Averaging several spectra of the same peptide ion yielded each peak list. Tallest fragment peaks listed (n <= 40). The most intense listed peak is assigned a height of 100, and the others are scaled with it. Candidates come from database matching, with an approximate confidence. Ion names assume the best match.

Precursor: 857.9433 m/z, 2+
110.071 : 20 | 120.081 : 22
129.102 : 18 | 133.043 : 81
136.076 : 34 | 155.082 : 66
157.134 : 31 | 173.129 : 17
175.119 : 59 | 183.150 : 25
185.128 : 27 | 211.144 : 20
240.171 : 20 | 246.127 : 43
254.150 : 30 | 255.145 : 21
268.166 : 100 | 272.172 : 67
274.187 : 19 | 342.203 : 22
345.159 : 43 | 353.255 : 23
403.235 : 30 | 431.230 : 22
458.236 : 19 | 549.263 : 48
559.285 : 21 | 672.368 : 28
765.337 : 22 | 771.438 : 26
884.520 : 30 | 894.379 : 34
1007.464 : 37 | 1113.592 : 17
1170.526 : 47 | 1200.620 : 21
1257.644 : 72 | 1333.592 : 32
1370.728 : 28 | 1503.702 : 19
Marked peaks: 175.119 is y1 | 272.172 is y2 | 559.285 is y5 | 672.368 is y6 | 771.438 is y7 | 884.520 is y8 | 1113.592 is y10 | 1200.620 is y11 | 1370.728 is y13 | 185.128 is b2 | 345.159 is b3 | 1257.644 is b12 | 255.145 is y2-NH3 | 157.134 is a2 | 133.043 is imm C(cam)
Interpretation: ALC(+57.02)LGSNDIVLTGEPR
Probability correct: 0.99
Alternative assignments: none close
PTMs: carbamidomethylation on C3
Chemical formula: C72H123N21O25S
Calculated mass: 1713.8720 Da
Bond coverage: 11 of 15
Protein match: 3-phosphoshikimate 1-carboxyvinyltransferase (aroA, P0A6D3)
Species: Escherichia coli
Residues the ladder does not order: A1-L2, L4-G5, N7-D8, G13-E14

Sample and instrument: The analysed material came from Escherichia coli. Fragmentation mode: HCD.